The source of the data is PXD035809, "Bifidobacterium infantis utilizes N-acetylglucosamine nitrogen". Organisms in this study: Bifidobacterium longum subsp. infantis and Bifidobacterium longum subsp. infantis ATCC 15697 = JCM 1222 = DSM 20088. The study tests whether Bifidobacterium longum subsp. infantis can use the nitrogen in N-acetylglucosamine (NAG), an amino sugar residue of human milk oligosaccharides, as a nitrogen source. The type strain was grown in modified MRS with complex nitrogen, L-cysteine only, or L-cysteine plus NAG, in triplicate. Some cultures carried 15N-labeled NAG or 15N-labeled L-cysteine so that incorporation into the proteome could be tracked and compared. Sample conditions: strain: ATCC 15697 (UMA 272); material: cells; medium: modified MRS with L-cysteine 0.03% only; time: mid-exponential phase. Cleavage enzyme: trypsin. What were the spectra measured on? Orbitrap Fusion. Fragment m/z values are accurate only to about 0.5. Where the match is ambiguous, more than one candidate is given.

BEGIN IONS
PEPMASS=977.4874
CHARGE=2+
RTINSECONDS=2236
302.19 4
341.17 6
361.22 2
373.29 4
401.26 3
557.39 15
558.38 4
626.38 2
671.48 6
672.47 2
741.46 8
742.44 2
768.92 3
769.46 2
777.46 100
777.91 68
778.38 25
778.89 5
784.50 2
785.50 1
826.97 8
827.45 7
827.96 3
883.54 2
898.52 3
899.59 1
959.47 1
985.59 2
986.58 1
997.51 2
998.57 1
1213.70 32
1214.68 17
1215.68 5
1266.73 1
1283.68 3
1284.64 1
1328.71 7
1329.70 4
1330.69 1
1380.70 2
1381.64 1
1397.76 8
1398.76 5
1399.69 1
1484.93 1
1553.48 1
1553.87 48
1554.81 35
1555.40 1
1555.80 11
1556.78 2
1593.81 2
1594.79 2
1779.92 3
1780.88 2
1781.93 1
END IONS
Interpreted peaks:
y4: 557.39
y5 +N: 671.48
y6 +L: 784.50
y7 +N: 898.52
y8 +S: 985.59
y10 +PM: 1213.70
y11 +D: 1328.71
y13 +PQ: 1553.87
y13^2: 777.46
y14^2 +V: 826.97
b3 +MGL: 302.19
b4 +V: 401.26
b6 +PQ: 626.38
b7 +D: 741.46
b12: 1283.68
b13 +N: 1397.76
b16 +PVW: 1779.92
b13-17: 1380.70
a4: 373.29
y4+i: 558.38
y5+i: 672.47
b7+i: 742.44
y6+i: 785.50
y7+i: 899.59
y8+i: 986.58
y10+i: 1214.68
b12+i: 1284.64
y11+i: 1329.70
b13-17+i: 1381.64
b13+i: 1398.76
y13+i: 1554.81
b16+i: 1780.88
Candidate sequences: {"MGLVPQDPMSNLNPVWR": "confident, 99%"}
Formula: C86H136N24O24S2; Calculated mass: 1952.9601 Da; Error: +0.1 ppm; Backbone bonds with an ion: 10 of 16; Protein match: ABC transporter related (Blon_0925, B7GQE5); Position in protein: 108-124; Species: Bifidobacterium longum; Neutral mass: 1952.960 Da